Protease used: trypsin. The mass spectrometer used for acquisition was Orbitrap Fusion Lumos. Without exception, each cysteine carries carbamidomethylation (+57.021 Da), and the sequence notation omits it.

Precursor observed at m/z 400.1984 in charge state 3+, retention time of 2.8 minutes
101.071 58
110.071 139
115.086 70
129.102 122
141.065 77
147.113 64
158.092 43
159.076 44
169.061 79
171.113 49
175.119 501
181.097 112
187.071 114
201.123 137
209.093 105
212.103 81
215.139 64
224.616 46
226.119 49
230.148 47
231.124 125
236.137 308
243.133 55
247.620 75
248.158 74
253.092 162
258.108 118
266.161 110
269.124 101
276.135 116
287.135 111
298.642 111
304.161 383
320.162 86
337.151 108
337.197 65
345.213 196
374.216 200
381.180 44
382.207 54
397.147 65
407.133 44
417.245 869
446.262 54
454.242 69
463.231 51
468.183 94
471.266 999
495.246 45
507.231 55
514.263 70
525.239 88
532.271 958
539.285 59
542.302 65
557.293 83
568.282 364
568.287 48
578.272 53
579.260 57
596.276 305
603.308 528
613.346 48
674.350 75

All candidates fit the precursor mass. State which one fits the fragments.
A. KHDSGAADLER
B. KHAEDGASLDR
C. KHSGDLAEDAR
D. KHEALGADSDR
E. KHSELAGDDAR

A = KHDSGAADLER. b and y ions that find a matching peak: 10 for A, 3 for B, 5 for C, 2 for D and 3 for E.

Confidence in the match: confident
Matched peaks:
175.119: y1 +R
304.161: y2 +E
417.245: y3 +L
532.271: y4 +D
603.308: y5 +A
674.350: y6 +A
266.161: b2 +KH
525.239: b5 +DSG
596.276: b6 +A
298.642: b6++
158.092: y1-NH3
287.135: y2-NH3
514.263: y4-H2O
507.231: b5-H2O
578.272: b6-H2O
568.282: a6
159.076: int. AD-CO
187.071: int. AD
215.139: int. LE-CO
243.133: int. LE
253.092: int. HD
258.108: int. AAD
397.147: int. HDSG
110.071: immonium H